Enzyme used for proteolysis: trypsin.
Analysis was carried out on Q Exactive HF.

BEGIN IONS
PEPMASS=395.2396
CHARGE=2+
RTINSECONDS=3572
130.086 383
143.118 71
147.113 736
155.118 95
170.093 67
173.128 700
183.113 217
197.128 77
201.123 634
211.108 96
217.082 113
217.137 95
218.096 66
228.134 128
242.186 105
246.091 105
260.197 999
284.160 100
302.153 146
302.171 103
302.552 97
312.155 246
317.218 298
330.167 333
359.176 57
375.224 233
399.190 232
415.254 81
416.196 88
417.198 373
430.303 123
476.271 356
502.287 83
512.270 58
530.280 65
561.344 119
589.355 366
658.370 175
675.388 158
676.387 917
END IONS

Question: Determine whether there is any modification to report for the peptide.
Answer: Modifications to report: none.

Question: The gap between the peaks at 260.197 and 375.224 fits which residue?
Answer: Gap 115.027: aspartate (D), residue mass 115.027.

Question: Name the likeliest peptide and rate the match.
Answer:
- LSLTDIK - 99%

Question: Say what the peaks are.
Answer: {"130.086": "y1-NH3", "147.113": "y1", "173.128": "a2", "183.113": "b2-H2O", "201.123": "b2", "217.082": "internal TD", "242.186": "y2-H2O", "260.197": "y2", "284.160": "internal SLT-H2O", "302.171": "internal SLT", "312.155": "internal LTD-H2O", "330.167": "internal LTD", "375.224": "y3", "415.254": "b4", "417.198": "internal SLTD", "476.271": "y4", "502.287": "a5", "512.270": "b5-H2O", "530.280": "b5", "589.355": "y5", "658.370": "y6-H2O", "676.387": "y6"}

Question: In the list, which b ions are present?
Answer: b2, b4 and b5.

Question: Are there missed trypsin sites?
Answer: None were missed.